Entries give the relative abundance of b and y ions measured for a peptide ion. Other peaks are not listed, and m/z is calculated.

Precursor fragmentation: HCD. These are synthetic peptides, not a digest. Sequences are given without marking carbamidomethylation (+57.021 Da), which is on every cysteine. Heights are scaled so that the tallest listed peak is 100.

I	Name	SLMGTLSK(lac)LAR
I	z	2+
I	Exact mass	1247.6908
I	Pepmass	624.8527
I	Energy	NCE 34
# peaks
175.119 : 14 <y1+>
201.123 : 43 <b2+>
246.156 : 8 <y2+>
332.164 : 3 <b3+>
359.240 : 8 <y3+>
380.240 : 2 <y6++>
389.185 : 2 <b4+>
524.795 : 1 <y9++>
559.356 : 9 <y4+>
646.388 : 51 <y5+>
759.472 : 36 <y6+>
860.520 : 23 <y7+>
917.541 : 100 <y8+>
1048.582 : 71 <y9+>

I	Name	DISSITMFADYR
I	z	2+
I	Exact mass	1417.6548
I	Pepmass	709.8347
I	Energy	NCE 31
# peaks
175.119 : 21 <y1+>
229.118 : 85 <b2+>
316.150 : 11 <b3+>
338.182 : 97 <y2+>
401.681 : 1 <y6++>
403.182 : 7 <b4+>
453.209 : 17 <y3+>
508.747 : 1 <y8++>
524.246 : 20 <y4+>
595.779 : 1 <y10++>
617.314 : 3 <b6+>
671.315 : 31 <y5+>
748.355 : 1 <b7+>
802.355 : 30 <y6+>
903.403 : 100 <y7+>
1016.487 : 22 <y8+>
1081.487 : 1 <b10+>
1103.519 : 23 <y9+>
1190.551 : 47 <y10+>
1244.550 : 1 <b11+>
1303.635 : 1 <y11+>

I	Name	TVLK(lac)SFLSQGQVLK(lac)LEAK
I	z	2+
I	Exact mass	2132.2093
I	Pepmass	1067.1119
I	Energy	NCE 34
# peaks
147.113 : 35 <y1+>
201.123 : 100 <b2+>
218.150 : 40 <y2+>
314.207 : 98 <b3+>
347.193 : 22 <y3+>
460.277 : 66 <y4+>
514.324 : 22 <b4+>
660.393 : 63 <y5+>
773.477 : 43 <y6+>
872.545 : 28 <y7+>
1057.625 : 52 <y9+>
1185.684 : 19 <y10+>
1272.716 : 77 <y11+>
1385.800 : 33 <y12+>
1532.868 : 18 <y13+>
1619.900 : 52 <y14+>

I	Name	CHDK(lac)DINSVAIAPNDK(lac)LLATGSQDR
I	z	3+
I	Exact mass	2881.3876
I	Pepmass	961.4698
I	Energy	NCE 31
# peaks
175.119 : 32 <y1+>
290.146 : 12 <y2+>
364.637 : 1 <b5++>
418.204 : 6 <y3+>
424.217 : 5 <y8++>
505.237 : 13 <y4+>
562.258 : 82 <y5+>
663.306 : 60 <y6+>
695.352 : 9 <y12++>
734.343 : 57 <y7+>
743.878 : 24 <y13++>
779.397 : 6 <y14++>
847.427 : 49 <y8+>
955.394 : 1 <b7+>
960.511 : 32 <y9+>
961.949 : 16 <b16++>
1135.585 : 2 <y21++>
1160.627 : 20 <y10+>
1275.654 : 4 <y11+>
1389.697 : 5 <y12+>
1396.653 : 4 <b12+>
1486.750 : 100 <y13+>
1557.787 : 15 <y14+>
1670.871 : 2 <y15+>
1741.908 : 5 <y16+>

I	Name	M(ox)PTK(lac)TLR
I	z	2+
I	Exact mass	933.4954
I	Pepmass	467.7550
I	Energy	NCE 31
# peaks
175.119 : 58 <y1+>
245.095 : 27 <b2+>
288.203 : 43 <y2+>
295.187 : 5 <y4++>
345.711 : 10 <y5++>
346.143 : 6 <b3+>
389.251 : 100 <y3+>
394.237 : 62 <y6++>
546.259 : 1 <b4+>
589.367 : 44 <y4+>
690.414 : 75 <y5+>
760.391 : 2 <b6+>
787.467 : 67 <y6+>